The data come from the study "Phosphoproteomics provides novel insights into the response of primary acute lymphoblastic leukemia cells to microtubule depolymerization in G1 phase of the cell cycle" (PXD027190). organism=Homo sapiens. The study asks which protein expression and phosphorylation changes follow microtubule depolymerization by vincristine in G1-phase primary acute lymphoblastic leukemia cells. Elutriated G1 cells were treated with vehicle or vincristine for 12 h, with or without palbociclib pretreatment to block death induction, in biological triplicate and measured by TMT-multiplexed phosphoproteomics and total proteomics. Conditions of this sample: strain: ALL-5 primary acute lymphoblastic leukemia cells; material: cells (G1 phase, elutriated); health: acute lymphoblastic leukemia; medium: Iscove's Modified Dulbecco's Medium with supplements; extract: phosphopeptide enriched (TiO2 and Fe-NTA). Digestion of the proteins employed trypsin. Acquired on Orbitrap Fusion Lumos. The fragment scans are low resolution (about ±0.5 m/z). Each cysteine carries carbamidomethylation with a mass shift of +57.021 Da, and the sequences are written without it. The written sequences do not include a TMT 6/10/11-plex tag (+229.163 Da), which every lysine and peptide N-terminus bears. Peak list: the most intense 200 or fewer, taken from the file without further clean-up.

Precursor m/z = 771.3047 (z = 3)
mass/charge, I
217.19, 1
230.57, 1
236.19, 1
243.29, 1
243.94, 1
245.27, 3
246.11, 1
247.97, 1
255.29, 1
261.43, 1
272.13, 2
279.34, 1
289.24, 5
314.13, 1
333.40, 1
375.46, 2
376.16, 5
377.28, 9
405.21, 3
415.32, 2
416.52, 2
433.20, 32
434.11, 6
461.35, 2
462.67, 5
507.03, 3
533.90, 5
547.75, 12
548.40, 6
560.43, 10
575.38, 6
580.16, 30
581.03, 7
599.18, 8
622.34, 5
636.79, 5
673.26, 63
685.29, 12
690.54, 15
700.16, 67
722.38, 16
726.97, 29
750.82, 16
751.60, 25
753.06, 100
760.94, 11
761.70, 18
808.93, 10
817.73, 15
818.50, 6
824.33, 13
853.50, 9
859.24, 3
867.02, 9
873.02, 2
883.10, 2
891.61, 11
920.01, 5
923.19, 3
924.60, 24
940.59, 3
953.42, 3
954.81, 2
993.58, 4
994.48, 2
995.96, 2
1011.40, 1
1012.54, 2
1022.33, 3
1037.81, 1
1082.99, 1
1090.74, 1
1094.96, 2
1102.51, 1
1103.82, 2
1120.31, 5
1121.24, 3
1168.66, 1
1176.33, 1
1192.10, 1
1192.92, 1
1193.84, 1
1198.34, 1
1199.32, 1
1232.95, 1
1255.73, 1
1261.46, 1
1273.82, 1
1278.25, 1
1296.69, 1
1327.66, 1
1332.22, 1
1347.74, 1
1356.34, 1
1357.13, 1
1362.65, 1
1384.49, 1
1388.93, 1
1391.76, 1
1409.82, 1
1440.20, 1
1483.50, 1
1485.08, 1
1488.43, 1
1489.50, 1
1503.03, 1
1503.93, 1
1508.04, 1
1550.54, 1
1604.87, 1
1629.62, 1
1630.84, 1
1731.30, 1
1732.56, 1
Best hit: FPTDYAST[+79.9663]S[+79.9663]EDEFGSNR 0.75 / FPTDYAS[+79.9663]TS[+79.9663]EDEFGSNR 0.25
From protein: Centrosomal protein of 170 kDa (CEP170, Q5SW79)
Position in protein: 1233-1249
Annotated peaks (first sequence): y2 = 289.24, y3 = 376.16, y4 = 433.20, y5 = 580.16, y7 = 824.33, y8 = 953.42, y9 = 1120.31, b1 = 377.28, b3 = 575.38, b4 = 690.54, b5 = 853.50, b6 = 924.60, b12 2+ = 867.02, b13 2+ = 940.59, y4-H2O = 415.32, y9-H3PO4 = 1022.33, b7-H2O = 993.58, b8-H3PO4 2+ = 547.75, b11-H3PO4 2+ = 753.06, b12-H3PO4 2+ = 817.73, b13-H3PO4 2+ = 891.61, y4 isotope = 434.11, y5 isotope = 581.03, b7-H2O isotope = 994.48, y9 isotope = 1121.24